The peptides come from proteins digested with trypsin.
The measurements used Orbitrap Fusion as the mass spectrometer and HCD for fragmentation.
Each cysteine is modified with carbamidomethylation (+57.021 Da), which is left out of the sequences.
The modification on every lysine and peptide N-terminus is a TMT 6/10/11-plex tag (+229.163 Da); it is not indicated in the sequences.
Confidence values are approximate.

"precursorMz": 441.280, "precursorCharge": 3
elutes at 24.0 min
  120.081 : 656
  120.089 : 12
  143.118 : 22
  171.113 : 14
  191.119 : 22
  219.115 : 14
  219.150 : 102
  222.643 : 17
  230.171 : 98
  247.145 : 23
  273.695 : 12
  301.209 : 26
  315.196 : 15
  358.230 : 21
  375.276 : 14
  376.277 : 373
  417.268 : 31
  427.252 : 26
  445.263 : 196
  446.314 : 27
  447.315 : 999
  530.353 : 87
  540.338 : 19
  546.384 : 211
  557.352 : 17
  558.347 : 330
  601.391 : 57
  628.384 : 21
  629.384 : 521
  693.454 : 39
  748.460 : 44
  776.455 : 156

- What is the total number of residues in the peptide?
  9 residues.

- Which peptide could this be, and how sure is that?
  AGSLAFVAK
Posterior probability: 0.99

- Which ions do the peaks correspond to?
  120.081: Imm-F, 143.118: internal VA-28, 171.113: internal VA, 191.119: internal AF-28, 219.115: internal AF, 219.150: internal FV-28, 230.171: intact tag, 247.145: internal FV, 273.695: y3^2, 301.209: b1, 358.230: b2, 376.277: y1, 417.268: a3, 427.252: b3-18, 445.263: b3, 447.315: y2, 530.353: a4, 540.338: b4-18, 546.384: y3, 558.347: b4, 601.391: a5, 629.384: b5, 693.454: y4, 748.460: a6, 776.455: b6

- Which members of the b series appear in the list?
  b1, b2, b3, b4, b5 and b6.

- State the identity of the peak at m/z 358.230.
  The peak at m/z 358.230 is b2: the first 2 residues (AG), charge 1+.

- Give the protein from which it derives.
  Uncharacterized protein (CHLRE_09g392867v5, A0A2K3DCH9), residues 3081 to 3089 (not unique: other genes encoding it, 1).